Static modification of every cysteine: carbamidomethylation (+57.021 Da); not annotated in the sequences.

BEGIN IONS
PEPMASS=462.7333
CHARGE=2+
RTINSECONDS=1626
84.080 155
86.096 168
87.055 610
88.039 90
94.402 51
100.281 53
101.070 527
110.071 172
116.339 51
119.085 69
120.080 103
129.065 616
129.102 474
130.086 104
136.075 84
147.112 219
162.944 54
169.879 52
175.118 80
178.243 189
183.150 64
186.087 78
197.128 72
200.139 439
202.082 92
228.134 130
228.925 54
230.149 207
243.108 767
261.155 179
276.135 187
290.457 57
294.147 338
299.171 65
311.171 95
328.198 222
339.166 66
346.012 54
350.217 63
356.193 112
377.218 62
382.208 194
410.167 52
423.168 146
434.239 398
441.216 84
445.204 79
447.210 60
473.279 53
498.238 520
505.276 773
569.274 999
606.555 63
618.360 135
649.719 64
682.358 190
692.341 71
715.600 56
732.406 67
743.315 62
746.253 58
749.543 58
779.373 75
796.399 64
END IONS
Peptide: GANIAGFM[Oxidation]K
Confidence: 99%
Runners-up: -
Molecular formula: C40H65N11O12S
Monoisotopic mass: 923.4535 Da
Intensity explained: 78%
Bonds covered: 7 of 8
Neutral mass: 923.452 Da
Order not fixed by the main ion series: G1-A2
Annotated peaks:
- 84.08: Imm-K-17
- 86.10: Imm-L/I
- 87.06: Imm-N
- 101.07: a_2
- 120.08: Imm-F
- 129.07: b_2
- 129.10: y_1-18
- 130.09: y_1-17
- 147.11: y_1
- 186.09: internal AN
- 200.14: internal NI-28
- 228.13: internal NI
- 230.15: y_2-64
- 243.11: b_3
- 276.14: y_2-18
- 294.15: y_2
- 299.17: internal ANI
- 328.20: a_4
- 339.17: b_4-17
- 356.19: b_4
- 377.22: y_3-64
- 423.17: internal AGFM[Oxidation]
- 434.24: y_4-64
- 441.22: y_3
- 498.24: y_4
- 505.28: y_5-64
- 569.27: y_5
- 618.36: y_6-64
- 682.36: y_6
- 732.41: y_7-64
- 779.37: y_7-17
- 796.40: y_7

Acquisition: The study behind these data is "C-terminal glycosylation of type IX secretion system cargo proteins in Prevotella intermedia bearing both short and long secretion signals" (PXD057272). The origin of the sample is Prevotella intermedia ATCC 25611 = DSM 20706. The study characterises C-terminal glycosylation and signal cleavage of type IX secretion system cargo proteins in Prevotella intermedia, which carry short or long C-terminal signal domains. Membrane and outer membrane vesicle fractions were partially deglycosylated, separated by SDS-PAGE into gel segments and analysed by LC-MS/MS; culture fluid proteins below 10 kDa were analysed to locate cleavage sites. Conditions of this sample: strain: ATCC 25611; medium: brain-heart infusion and tryptic soy broth with hemin, vitamin K and cysteine; time: 24 h growth. Proteolysis was carried out with trypsin. Fragment spectra were generated by HCD and measured on Orbitrap Fusion Lumos.